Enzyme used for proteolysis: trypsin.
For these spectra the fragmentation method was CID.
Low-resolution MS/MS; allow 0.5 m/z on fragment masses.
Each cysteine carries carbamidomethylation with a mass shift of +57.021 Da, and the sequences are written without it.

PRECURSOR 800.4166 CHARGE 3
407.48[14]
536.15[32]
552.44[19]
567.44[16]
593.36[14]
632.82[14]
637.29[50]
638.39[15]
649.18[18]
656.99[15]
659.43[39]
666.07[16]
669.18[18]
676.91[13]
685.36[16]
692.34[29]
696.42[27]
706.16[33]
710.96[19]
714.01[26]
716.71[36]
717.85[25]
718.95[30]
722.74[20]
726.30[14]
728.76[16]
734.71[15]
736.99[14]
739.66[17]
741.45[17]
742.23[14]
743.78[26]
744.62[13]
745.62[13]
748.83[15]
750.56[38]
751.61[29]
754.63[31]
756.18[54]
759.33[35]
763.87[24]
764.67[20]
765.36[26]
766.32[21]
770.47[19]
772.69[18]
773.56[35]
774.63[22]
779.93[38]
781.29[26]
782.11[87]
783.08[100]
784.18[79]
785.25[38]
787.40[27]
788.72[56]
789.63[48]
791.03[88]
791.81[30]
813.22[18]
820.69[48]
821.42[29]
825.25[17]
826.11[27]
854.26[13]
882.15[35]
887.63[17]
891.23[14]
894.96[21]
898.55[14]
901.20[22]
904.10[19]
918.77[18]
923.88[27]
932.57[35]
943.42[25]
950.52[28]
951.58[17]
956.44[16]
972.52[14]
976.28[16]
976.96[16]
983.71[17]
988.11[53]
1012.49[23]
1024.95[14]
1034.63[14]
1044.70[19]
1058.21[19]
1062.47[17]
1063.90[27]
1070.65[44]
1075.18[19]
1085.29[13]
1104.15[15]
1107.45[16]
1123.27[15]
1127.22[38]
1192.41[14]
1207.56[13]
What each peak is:
m/z 407.48: y3
m/z 536.15: y4
m/z 593.36: b6
m/z 637.29: y5
m/z 638.39: y5 M+1
m/z 692.34: b7
m/z 750.56: y6
m/z 821.42: y7
m/z 882.15: b18²⁺
m/z 904.10: y17²⁺
m/z 932.57: b19²⁺
m/z 950.52: y8
m/z 951.58: y8 M+1
m/z 988.11: b20-H2O²⁺
m/z 1070.65: b21²⁺
m/z 1127.22: b22²⁺
m/z 1207.56: y11
Interpretation: SGEGVYVQASTLGSLEALTEFLK
P(correct): 99%
Other possibilities: none close
Modifications: none; Monoisotopic mass: 2398.2268 Da; Precursor mass error: +0.5 ppm; Bonds covered: 11 of 22; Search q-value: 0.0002; Order not shown by the fragments: S1-Y6, Q8-L12, G13-L15